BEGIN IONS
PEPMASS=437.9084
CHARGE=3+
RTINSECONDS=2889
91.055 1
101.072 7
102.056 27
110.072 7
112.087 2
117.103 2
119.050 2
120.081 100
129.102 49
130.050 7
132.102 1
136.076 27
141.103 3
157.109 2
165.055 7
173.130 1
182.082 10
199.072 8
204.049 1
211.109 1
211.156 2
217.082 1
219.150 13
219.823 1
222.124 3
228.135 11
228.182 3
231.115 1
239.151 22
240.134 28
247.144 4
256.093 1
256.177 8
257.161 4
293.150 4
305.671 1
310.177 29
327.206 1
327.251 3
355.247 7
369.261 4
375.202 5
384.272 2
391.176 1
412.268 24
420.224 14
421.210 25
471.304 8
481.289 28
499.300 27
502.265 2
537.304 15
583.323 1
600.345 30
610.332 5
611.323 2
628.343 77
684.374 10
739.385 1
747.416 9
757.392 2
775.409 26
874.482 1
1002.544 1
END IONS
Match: RVVGSEFVQKY - near certain
Modified residues: none; Formula: C60H94N16O17; Calculated mass: 1310.6983 Da; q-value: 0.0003; From protein: 26S proteasome regulatory subunit 6B (PSMC4, P43686); Location: 229-239; Organism: Homo sapiens; Stretches of unproven order: R1-V2
Peaks accounted for: 182.082 = y1, 310.177 = y2, 537.304 = y4, 684.374 = y5, 256.177 = b2, 355.247 = b3, 412.268 = b4, 499.300 = b5, 628.343 = b6, 775.409 = b7, 874.482 = b8, 1002.544 = b9, 293.150 = y2-NH3, 420.224 = y3-H2O, 421.210 = y3-NH3, 211.109 = y3-NH3^2, 239.151 = b2-NH3, 481.289 = b5-H2O, 610.332 = b6-H2O, 305.671 = b6-H2O^2, 228.182 = a2, 327.251 = a3, 384.272 = a4, 471.304 = a5, 600.345 = a6, 747.416 = a7, 199.072 = int. SE-H2O, 217.082 = int. SE, 219.150 = int. FV-CO, 228.135 = int. VQ, 247.144 = int. FV, 257.161 = int. QK, 375.202 = int. FVQ, 101.072 = Imm-Q, 102.056 = Imm-E, 112.087 = Imm-R-NH3, 120.081 = Imm-F, 136.076 = Imm-Y

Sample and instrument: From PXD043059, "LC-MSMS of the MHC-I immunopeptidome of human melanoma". The specimen is from Homo sapiens. Sample conditions: extract: MHC class I immunoprecipitated peptides. Measurement was carried out with no protease digestion. These spectra were measured on orbitrap.